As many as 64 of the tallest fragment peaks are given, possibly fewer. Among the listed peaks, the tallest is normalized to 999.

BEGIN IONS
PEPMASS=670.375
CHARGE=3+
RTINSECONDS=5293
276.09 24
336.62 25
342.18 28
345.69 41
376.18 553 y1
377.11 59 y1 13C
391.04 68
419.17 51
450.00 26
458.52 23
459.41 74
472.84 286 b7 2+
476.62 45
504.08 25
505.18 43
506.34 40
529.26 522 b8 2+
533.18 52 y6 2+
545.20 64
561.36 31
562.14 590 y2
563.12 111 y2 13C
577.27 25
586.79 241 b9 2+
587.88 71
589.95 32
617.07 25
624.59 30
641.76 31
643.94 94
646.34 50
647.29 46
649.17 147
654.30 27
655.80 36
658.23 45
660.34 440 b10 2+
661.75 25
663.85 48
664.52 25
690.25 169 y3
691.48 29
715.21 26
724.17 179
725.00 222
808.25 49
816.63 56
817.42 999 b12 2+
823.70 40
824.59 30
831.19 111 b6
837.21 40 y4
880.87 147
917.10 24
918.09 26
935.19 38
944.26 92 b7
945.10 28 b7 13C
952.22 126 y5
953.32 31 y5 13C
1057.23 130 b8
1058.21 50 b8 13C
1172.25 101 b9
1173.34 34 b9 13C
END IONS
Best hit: [TMT6plex]-SEVTGQLIDFQWK[TMT6plex]
Confidence: very strong
Modified residues: a TMT 6/10/11-plex tag on the N-terminus and a TMT 6/10/11-plex tag on K13 | Molecular formula: C87[13C]8H147N19[15N]2O26 | Theoretical neutral mass: 2008.1035 Da | Cleavages seen: 7 of 12 | Observed mass: 2008.103 Da

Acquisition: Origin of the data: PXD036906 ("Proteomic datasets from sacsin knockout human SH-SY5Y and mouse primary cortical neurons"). The sample originates from Mus musculus. Proteins were cut into peptides with trypsin. Fragmentation type: CID. Fragments were measured at unit resolution, so match them within 0.5 m/z.